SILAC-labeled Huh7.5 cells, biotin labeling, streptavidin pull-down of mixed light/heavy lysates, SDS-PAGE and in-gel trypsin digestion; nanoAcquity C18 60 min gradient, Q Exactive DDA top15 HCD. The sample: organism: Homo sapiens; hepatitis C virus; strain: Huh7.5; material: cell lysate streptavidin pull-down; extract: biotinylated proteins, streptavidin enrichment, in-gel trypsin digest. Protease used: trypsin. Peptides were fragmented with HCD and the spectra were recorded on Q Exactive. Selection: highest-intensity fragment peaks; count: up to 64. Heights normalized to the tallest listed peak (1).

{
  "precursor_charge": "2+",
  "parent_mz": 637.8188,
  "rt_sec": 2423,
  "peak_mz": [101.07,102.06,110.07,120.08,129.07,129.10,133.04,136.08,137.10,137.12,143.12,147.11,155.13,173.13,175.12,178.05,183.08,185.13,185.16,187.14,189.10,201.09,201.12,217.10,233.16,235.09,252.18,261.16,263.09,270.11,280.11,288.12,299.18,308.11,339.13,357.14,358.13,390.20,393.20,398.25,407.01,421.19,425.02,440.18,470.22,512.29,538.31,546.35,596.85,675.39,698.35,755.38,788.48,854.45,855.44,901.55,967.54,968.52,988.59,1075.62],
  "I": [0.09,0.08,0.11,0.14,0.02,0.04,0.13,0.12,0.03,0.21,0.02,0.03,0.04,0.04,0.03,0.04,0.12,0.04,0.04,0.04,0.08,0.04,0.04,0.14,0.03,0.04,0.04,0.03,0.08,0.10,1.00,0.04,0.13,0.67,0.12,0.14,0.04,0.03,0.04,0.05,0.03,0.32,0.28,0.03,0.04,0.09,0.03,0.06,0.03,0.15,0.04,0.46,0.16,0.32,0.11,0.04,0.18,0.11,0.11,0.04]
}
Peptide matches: {"C[+57.0215]FIVGADNVGSK[+8.0142]": "99%"}
Modifications: carbamidomethylation on C1 and a heavy SILAC label on K12
Theoretical neutral mass: 1273.6216 Da
Order not fixed by the main ion series: C1-F2, A6-D7, G10-S11
Fragment assignments: 155.13 is y1; 299.18 is y3; 398.25 is y4; 512.29 is y5; 698.35 is y7; 755.38 is y8; 854.45 is y9; 967.54 is y10; 308.11 is b2; 421.19 is b3; 137.12 is y1-H2O; 133.04 is a1; 280.11 is a2; 393.20 is a3; 101.07 is int GA-CO; 129.07 is int GA; 233.16 is int FI-CO; 261.16 is int FI; 358.13 is int GADN; 120.08 is imm. F